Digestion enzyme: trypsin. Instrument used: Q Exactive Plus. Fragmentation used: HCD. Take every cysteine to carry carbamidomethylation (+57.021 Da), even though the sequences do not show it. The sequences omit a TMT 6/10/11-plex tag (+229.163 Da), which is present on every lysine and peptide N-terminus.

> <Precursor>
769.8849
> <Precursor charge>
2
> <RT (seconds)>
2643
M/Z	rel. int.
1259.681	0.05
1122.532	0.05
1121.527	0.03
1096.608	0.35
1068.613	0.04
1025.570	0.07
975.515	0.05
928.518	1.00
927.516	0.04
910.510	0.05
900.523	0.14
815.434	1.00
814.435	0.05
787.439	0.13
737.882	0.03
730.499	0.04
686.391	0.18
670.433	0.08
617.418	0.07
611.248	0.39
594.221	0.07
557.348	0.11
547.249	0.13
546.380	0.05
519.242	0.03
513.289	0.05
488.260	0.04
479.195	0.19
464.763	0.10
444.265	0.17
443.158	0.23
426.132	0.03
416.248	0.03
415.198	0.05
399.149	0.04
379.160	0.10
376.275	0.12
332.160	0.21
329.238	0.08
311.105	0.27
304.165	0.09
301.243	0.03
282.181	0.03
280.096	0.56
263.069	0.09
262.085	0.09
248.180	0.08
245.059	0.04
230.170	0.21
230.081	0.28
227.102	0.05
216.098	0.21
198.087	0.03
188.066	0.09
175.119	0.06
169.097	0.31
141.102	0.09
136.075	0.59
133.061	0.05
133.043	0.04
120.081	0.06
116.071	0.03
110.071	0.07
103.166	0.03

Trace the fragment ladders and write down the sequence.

For precursor m/z 769.8849 and charge 2+: neutral mass 1537.755 Da.

y series, reading in from the C-terminus, initial value water plus a proton (19.018):
y1 133.061: +114.043 = N
y2 280.096: +147.035 = M(+15.99)
y3 443.158: +163.062 = Y
y5 611.248: +168.090 = a gap that may be A + P (this step gives no order)
MH+ exceeds the last y ion by 927.51, corresponding to an unread stretch

The b ions, taken from the N-terminus, build up from a proton (1.007):
b1 329.238: +328.231 = V with the terminal +229.16
b2 444.265: +115.027 = D
b3 557.348: +113.083 = L/I
b4 686.391: +129.043 = E
b5 815.434: +129.043 = E
b6 928.518: +113.084 = L/I
b7 1025.570: +97.052 = P
b8 1096.608: +71.038 = A
b9 1259.681: +163.073 = Y
MH+ less water exceeds the last b ion by 261.07, corresponding to a gap that may be C(+57.02) + T, or M(+15.99) + N (this step gives no order)

Peptide matched to the spectrum: VDLEELPAYM[+15.9949]N, computed mass 1537.754 Da. The mass differences alone cannot distinguish L from I.

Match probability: 99%
Fragment assignments:
y1	133.061
Imm-Y	136.075
int PA-28	141.102
int PA	169.097
y2-64	216.098
cleaved tag	230.170
y2-18	262.085
y2-17	263.069
y2	280.096
int LPA	282.181
a1	301.243
int YM[+15.9949]	311.105
b1	329.238
int PAY	332.160
y3-64	379.160
y3-17	426.132
y3	443.158
b2	444.265
int PAYM[+15.9949]	479.195
y5-64	547.249
b3	557.348
y5-17	594.221
y5	611.248
b4	686.391
prec-64^2	737.882
a5	787.439
b5	815.434
a6	900.523
b6-18	910.510
b6	928.518
b7	1025.570
a8	1068.613
b8	1096.608
b9	1259.681